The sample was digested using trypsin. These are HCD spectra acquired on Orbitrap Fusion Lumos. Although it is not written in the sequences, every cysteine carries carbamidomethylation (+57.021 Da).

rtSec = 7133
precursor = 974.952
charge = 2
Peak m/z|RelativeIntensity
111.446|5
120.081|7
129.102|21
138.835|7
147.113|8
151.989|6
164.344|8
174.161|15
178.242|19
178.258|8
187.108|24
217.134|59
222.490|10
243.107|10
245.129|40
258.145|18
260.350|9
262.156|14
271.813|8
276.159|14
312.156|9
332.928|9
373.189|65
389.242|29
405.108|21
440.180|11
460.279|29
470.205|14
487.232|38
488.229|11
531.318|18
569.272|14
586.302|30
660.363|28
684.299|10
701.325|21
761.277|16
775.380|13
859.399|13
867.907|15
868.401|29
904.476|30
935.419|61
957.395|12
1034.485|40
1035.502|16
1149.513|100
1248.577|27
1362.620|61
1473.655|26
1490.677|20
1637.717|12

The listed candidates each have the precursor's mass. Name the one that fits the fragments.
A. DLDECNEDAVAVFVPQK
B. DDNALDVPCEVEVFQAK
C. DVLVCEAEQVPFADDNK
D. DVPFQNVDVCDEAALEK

(D)

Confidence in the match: 0.99
Matched peaks:
- y10+, 1149.513
- internal PFQ, 373.189
- y8+, 935.419
- y12+, 1362.620
- internal PF-CO, 217.134
- internal PF, 245.129
- y9+, 1034.485
- internal PFQN, 487.232
- internal PFQNV, 586.302
- y15++ 13C, 868.401
- y3+, 389.242
- y4+, 460.279
- y6+, 660.363
- y11+, 1248.577
- y13-NH3+, 1473.655
- a2+, 187.108
- b6+, 701.325
- y1-H2O+, 129.102
- internal CDE, 405.108
- y13+, 1490.677
- y2-H2O+, 258.145
- y5+, 531.318
- y15++, 867.907
- y2+, 276.159
- b5-H2O+, 569.272
- y15-NH3++, 859.399
- y7+, 775.380
- internal QN, 243.107
- b6-NH3+, 684.299
- b3+, 312.156
- y1+, 147.113
- immonium F, 120.081